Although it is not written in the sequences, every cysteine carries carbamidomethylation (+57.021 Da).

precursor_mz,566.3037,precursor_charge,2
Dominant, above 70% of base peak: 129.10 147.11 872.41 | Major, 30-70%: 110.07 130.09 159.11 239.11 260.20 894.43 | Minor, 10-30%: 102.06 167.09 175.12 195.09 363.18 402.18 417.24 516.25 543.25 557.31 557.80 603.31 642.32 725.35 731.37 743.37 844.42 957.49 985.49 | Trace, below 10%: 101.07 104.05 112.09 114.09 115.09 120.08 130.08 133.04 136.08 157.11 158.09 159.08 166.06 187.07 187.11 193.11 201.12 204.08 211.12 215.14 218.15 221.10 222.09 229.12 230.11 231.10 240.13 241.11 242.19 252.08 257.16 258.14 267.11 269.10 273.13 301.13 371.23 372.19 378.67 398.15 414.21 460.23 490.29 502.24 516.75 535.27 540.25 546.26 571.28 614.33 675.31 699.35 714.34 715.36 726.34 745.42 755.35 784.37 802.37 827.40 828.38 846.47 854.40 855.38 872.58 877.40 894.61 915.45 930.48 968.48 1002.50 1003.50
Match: REQEVTELK (0.99)
Modified residues: none; Chemical formula: C47H82N14O18; Calculated mass: 1130.5932 Da; Intensity explained: 50%; Backbone bonds with an ion: 6 of 8; From protein: Myosin-14 (MYH14, Q7Z406); Protein's organism: Homo sapiens; Residues the ladder does not order: R1-Q3
Peak identities:
* 147.11 = y1
* 260.20 = y2
* 490.29 = y4
* 414.21 = b3
* 543.25 = b4
* 642.32 = b5
* 743.37 = b6
* 372.19 = b6^2
* 872.41 = b7
* 985.49 = b8
* 129.10 = y1-H2O
* 130.09 = y1-NH3
* 242.19 = y2-H2O
* 371.23 = y3-H2O
* 957.49 = y8-H2O
* 725.35 = b6-H2O
* 726.34 = b6-NH3
* 363.18 = b6-H2O^2
* 854.40 = b7-H2O
* 855.38 = b7-NH3
* 614.33 = a5
* 844.42 = a7
* 201.12 = int. VT
* 229.12 = int. EV
* 231.10 = int. TE
* 101.07 = imm Q
* 102.06 = imm E
* 112.09 = imm R-NH3
Another precursor seems to contribute: THYQADIER (2+), giving y1 175.12, b2 239.11, b3 402.18, y3 417.24, y5 603.31, y6 731.37, y7 894.43

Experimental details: Organism of origin: Homo sapiens. Experimental condition: material: tumor tissue; clinical group: adamantinomatous craniopharyngioma. The protease used was trypsin. Instrument: Q Exactive Plus, HCD.